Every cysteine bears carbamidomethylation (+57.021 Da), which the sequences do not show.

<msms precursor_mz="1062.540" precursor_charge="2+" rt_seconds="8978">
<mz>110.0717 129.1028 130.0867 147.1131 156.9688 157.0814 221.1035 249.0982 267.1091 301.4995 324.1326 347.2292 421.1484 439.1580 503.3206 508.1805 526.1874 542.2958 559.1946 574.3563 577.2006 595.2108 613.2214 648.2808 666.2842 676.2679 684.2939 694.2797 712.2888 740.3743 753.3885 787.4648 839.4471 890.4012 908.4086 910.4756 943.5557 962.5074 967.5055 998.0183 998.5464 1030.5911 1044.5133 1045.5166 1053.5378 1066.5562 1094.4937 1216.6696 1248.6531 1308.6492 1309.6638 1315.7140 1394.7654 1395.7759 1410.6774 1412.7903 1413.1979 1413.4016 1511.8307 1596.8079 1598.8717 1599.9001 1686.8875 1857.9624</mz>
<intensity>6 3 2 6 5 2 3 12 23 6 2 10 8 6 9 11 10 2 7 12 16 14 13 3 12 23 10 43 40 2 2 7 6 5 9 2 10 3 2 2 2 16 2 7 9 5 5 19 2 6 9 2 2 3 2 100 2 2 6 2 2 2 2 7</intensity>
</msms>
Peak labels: y14 (1412.7903), b7-H2O (694.2797), b7 (712.2888), b2 (267.1091), y12 (1216.6696), y11 (1030.5911), b6-H2O (595.2108), b6 (613.2214), b2-H2O (249.0982), y6 (574.3563), b5-H2O (508.1805), b5 (526.1874), y10 (943.5557), y3 (347.2292), a7 (684.2939), y5 (503.3206), parent-H2O²⁺ (1053.5378), b9 (908.4086), b4-H2O (421.1484), y8 (787.4648), y19 (1857.9624), b4 (439.1580), y1 (147.1131), Imm-H (110.0717), b10 (1094.4937), b9-H2O (890.4012), y1-H2O (129.1028), y14-NH3 (1395.7759), y14-H2O (1394.7654), y1-NH3 (130.0867), y20²⁺ (998.0183), b3 (324.1326)
Peptide call: EHGDSSVPVWSGVNVAGVSLK (99%)
Modified residues: none | Formula: C93H146N26O31 | Calculated mass: 2123.0647 Da | Matched intensity: 74% | Bonds covered: 15 of 20 | Order not fixed by the main ion series: P8-V9, G12-V13, N14-V15, G17-V18, S19-L20

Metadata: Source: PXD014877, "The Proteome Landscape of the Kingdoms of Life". Conditions of this sample: organism: Gallus gallus; fraction: high-pH fraction 7. Protein cleavage by trypsin. For these measurements the instrument was Q Exactive and fragmentation was done by HCD.